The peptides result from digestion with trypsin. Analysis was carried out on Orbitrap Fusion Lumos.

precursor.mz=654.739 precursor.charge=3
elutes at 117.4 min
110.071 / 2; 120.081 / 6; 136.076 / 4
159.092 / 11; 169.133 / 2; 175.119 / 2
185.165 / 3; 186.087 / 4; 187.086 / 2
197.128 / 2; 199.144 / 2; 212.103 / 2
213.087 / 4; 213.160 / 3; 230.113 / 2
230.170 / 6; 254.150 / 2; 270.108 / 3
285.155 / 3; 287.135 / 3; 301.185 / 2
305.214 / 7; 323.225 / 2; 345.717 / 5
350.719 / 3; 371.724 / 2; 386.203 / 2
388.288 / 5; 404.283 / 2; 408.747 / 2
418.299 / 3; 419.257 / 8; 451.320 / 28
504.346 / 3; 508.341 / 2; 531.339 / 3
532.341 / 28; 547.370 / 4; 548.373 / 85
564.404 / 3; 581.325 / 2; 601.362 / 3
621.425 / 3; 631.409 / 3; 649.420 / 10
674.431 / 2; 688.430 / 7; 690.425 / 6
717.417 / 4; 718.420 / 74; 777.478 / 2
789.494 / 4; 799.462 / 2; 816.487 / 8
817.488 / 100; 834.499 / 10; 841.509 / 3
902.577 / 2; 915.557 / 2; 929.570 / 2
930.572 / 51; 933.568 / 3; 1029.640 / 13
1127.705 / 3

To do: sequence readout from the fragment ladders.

Neutral mass 1961.195 Da (precursor m/z 654.739, 3+).

y ladder, read from the C-terminal end, beginning with water plus a proton (19.018):
y1 451.320: +432.302 = K(+304.21)
y2 548.373: +97.053 = P
y3 649.420: +101.047 = T
y4 777.478: +128.058 = Q
y5 834.499: +57.021 = G
y6 933.568: +99.069 = V
From the last y ion to the intact peptide (MH+): 1028.63 = a gap, not read here

The b-ion series, read from the N-terminus, with a start of 1.007 (one proton):
b1 419.257: +418.250 = N with the terminal +304.21
b2 532.341: +113.084 = L/I
b3 718.420: +186.079 = W
b4 817.488: +99.068 = V
b5 930.572: +113.084 = L/I
b6 1029.640: +99.068 = V

With a calculated mass of 1961.196 Da, (tmtpro)-NLWVLVVGQTPK(tmtpro) is the matched peptide. Telling L from I takes more than these masses.

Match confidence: 99%
Labelled peaks:
y1 451.32
y2 548.37
y3 649.42
y4 777.48
y5 834.50
y6 933.57
b1 419.26
b2 532.34
b3 718.42
b4 817.49
b5 930.57
b6 1029.64
y3-H2O 631.41
y5-H2O 816.49
y5-H2O 2+ 408.75
y6-H2O 915.56
y8-H2O 1127.71
a2 504.35
a3 690.43
a4 789.49
a5 902.58
int. VL-CO 185.17
int. GQ 186.09
int. VV 199.14
int. QT-H2O 212.10
int. VL 213.16
int. QT 230.11
int. VGQ 285.16
int. GQT 287.14
int. VGQT 386.20
imm. W 159.09
whole tag 305.21